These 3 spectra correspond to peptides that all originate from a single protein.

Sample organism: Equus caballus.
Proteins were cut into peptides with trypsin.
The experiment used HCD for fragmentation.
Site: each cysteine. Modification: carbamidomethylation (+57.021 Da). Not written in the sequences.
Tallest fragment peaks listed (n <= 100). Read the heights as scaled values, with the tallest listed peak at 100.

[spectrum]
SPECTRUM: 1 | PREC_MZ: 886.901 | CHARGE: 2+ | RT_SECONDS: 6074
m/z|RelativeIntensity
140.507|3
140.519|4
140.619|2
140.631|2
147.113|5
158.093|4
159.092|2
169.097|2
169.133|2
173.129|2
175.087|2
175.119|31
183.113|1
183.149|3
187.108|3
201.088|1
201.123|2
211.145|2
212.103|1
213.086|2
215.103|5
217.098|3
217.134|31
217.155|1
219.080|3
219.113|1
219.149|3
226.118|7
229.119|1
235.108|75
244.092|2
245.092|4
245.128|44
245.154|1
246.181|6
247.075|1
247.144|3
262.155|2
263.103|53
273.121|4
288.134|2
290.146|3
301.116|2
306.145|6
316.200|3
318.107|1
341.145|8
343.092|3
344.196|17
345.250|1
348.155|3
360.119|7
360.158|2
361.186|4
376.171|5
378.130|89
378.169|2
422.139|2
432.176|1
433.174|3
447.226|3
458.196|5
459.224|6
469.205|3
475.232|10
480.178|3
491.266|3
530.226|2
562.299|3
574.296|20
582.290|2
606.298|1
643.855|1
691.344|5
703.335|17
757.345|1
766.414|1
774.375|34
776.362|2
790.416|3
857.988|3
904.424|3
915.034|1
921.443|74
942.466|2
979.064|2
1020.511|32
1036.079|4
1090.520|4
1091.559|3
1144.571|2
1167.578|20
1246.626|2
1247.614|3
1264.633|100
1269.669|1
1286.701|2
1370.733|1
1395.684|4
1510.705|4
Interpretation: DFDMPFVFAEVNADR (prob. 99%)
Peak labels:
m/z 158.093: y1-NH3
m/z 175.119: y1
m/z 201.088: int. AE
m/z 201.123: int. EV-CO
m/z 217.134: int. PF-CO
m/z 219.080: int. DM-CO
m/z 219.113: int. FA
m/z 219.149: int. FV-CO
m/z 229.119: int. EV
m/z 235.108: a2
m/z 245.092: b2-H2O
m/z 245.128: int. PF
m/z 247.075: int. DM
m/z 247.144: int. FV
m/z 263.103: b2
m/z 273.121: y2-NH3
m/z 290.146: y2
m/z 301.116: int. NAD
m/z 344.196: int. PFV
m/z 348.155: int. FAE
m/z 360.119: b3-H2O
m/z 361.186: y3
m/z 376.171: int. MPF
m/z 378.130: b3
m/z 447.226: int. VFAE
m/z 458.196: y4-NH3
m/z 491.266: int. PFVF
m/z 562.299: int. PFVFA
m/z 574.296: y5
m/z 691.344: int. PFVFAE
m/z 703.335: y6
m/z 757.345: y7-NH3
m/z 774.375: y7
m/z 904.424: y8-NH3
m/z 921.443: y8
m/z 1020.511: y9
m/z 1167.578: y10
m/z 1246.626: y11-H2O
m/z 1247.614: y11-NH3
m/z 1264.633: y11
m/z 1395.684: y12
m/z 1510.705: y13

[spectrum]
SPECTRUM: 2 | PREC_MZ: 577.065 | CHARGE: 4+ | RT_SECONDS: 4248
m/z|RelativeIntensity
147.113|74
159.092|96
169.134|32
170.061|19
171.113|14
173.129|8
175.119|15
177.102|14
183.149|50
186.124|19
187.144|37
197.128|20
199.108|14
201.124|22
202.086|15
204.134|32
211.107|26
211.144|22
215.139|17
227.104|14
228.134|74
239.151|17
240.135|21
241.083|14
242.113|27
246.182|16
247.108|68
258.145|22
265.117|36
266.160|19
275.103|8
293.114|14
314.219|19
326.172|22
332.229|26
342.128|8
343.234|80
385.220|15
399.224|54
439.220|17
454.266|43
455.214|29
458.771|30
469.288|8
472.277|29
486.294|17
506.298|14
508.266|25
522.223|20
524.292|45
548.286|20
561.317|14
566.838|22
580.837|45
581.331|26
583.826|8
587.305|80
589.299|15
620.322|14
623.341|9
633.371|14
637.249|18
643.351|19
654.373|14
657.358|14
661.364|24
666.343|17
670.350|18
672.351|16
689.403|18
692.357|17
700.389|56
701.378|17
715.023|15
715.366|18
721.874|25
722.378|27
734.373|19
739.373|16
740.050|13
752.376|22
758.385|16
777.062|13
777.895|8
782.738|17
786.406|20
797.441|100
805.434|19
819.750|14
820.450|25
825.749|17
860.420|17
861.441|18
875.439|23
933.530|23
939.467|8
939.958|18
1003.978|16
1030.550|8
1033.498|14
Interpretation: VQKPVHVQMLFSNPLDEPVK (prob. 99%)
Peak labels:
m/z 147.113: y1
m/z 211.107: b2-NH3
m/z 228.134: b2
m/z 246.182: y2
m/z 326.172: int. PLD
m/z 342.128: int. DEP
m/z 343.234: y3
m/z 399.224: y7++
m/z 454.266: y4-H2O
m/z 455.214: int. PLDE
m/z 458.771: b8++
m/z 472.277: y4
m/z 524.292: b9++
m/z 561.317: int. PVHVQ
m/z 580.837: b10++
m/z 587.305: y5
m/z 654.373: b11++
m/z 692.357: int. PVHVQM
m/z 700.389: y6
m/z 797.441: y7

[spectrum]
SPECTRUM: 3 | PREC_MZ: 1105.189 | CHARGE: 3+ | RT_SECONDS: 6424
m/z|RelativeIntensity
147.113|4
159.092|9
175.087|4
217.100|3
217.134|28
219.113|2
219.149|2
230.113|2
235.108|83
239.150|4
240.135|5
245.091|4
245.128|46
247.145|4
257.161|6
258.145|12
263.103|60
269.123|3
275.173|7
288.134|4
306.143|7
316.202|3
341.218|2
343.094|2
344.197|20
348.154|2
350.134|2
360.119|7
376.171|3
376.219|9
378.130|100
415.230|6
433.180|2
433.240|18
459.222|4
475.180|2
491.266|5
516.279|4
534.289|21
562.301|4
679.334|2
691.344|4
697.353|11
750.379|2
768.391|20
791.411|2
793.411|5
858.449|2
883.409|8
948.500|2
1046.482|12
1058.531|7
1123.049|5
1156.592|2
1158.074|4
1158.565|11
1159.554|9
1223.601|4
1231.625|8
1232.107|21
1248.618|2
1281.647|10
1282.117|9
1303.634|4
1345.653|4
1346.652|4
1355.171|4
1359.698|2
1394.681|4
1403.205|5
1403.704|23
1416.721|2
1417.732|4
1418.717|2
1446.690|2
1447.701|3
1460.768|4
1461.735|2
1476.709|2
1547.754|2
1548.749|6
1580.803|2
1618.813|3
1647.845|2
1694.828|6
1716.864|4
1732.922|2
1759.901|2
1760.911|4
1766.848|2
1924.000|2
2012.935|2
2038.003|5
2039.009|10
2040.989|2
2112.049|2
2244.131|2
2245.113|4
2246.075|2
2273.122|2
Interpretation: DFDMPFVFAEVNADRITWIYDAYTGTQK (prob. 99%)
Peak labels:
m/z 147.113: y1
m/z 159.092: W immonium
m/z 217.134: int. PF-CO
m/z 219.113: int. FA
m/z 219.149: int. FV-CO
m/z 230.113: int. TQ
m/z 235.108: a2
m/z 245.091: b2-H2O
m/z 245.128: int. PF
m/z 247.145: int. FV
m/z 257.161: y2-H2O
m/z 258.145: y2-NH3
m/z 263.103: b2
m/z 275.173: y2
m/z 288.134: int. TW
m/z 344.197: int. PFV
m/z 348.154: int. FAE
m/z 350.134: a3
m/z 360.119: b3-H2O
m/z 376.171: int. MPF
m/z 376.219: y3
m/z 378.130: b3
m/z 415.230: y4-H2O
m/z 433.240: y4
m/z 491.266: int. PFVF
m/z 516.279: y5-H2O
m/z 534.289: y5
m/z 562.301: int. PFVFA
m/z 679.334: y6-H2O
m/z 691.344: int. PFVFAE
m/z 697.353: y6
m/z 750.379: y7-H2O
m/z 768.391: y7
m/z 858.449: y14++
m/z 883.409: y8
m/z 1046.482: y9
m/z 1158.074: y20++
m/z 1159.554: y10
m/z 1231.625: y21++
m/z 1345.653: y11
m/z 1346.652: y11 isotope
m/z 1394.681: y24-NH3++
m/z 1403.205: y24++
m/z 1446.690: y12
m/z 1447.701: y12 isotope
m/z 2244.131: y19

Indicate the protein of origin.
protein-glutamine gamma-glutamyltransferase (TGM3, F6YMM5).

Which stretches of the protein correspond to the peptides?
DFDMPFVFAEVNADR (384-398), DFDMPFVFAEVNADRITWIYDAYTGTQK (384-411), VQKPVHVQMLFSNPLDEPVK (608-627).

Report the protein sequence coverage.
48/694 residues (7%).